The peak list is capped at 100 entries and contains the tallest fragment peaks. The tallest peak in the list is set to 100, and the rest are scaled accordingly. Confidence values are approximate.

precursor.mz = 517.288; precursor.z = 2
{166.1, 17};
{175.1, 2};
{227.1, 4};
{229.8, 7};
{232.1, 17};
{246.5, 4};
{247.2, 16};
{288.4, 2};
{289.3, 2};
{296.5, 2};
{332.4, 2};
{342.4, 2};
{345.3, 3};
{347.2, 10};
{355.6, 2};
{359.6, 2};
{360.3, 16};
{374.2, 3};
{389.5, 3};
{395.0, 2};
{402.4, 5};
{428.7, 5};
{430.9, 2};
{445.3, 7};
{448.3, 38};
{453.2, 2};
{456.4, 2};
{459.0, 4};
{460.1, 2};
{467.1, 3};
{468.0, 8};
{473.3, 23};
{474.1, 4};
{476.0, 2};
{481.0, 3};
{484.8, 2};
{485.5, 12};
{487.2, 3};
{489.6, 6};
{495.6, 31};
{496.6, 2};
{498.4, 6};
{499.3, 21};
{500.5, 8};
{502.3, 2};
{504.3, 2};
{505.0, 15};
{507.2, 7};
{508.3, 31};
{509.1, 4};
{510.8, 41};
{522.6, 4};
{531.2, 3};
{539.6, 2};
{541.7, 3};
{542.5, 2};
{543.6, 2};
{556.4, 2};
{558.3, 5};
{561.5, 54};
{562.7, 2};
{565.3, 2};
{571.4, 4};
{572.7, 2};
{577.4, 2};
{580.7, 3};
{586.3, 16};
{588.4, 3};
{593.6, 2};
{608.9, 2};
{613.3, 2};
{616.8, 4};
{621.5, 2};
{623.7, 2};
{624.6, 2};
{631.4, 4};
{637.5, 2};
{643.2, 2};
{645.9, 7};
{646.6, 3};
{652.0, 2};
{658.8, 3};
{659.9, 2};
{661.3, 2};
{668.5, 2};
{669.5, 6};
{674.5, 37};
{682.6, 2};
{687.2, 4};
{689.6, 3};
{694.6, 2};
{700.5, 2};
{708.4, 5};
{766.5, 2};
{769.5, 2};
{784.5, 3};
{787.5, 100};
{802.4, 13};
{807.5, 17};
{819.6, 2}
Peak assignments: 175.1 = y1; 232.1 = y2; 347.2 = y3; 448.3 = y4; 561.5 = y5; 674.5 = y6; 787.5 = y7; 247.2 = b2; 360.3 = b3; 473.3 = b4; 586.3 = b5; 802.4 = b7; 769.5 = y7-H2O; 669.5 = b6-H2O; 784.5 = b7-H2O; 508.3 = precursor-H2O(2+); 474.1 = b4 isotope; 562.7 = y5 isotope
Suggested sequence: VM(ox)LLLTDGR
Confidence: 0.99
Formula: C44H80N12O14S; Theoretical neutral mass: 1032.5638 Da; Matched intensity: 51%; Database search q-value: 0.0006; Order taken from the database: V1-M2

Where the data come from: The sample derives from Magallana gigas. Recorded for this sample: material: gill mitochondria. Protease used: trypsin. The data were collected using CID fragmentation. Fragment masses are of low resolution, good to about 0.5 m/z.